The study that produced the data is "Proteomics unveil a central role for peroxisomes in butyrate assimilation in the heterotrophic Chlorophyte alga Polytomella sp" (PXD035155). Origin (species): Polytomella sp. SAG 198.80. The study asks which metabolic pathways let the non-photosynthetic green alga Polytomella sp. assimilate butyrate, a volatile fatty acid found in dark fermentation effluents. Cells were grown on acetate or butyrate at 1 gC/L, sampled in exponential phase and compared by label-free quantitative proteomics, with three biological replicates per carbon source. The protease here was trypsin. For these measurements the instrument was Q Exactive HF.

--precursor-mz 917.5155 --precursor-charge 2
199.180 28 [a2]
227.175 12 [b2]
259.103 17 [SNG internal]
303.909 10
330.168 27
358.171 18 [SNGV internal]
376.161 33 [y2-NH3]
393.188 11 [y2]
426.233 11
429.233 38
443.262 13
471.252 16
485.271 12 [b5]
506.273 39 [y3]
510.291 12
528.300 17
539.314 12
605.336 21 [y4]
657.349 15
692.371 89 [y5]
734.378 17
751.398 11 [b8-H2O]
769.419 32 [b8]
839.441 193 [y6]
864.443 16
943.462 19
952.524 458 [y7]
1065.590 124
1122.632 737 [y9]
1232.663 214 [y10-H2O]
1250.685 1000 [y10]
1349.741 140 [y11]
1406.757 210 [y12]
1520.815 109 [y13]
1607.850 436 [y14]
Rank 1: IISNGVQGILFSVLW(diox)R [0.90]
Mods: dioxidation on W15 | Calculated mass: 1833.0149 Da | Precursor error: +0.9 ppm | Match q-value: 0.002 | From protein: Mitochondrial carrier protein (PPAR00522_LOCUS7748, A0A7S0UTU9) | Neutral mass: 1833.016 Da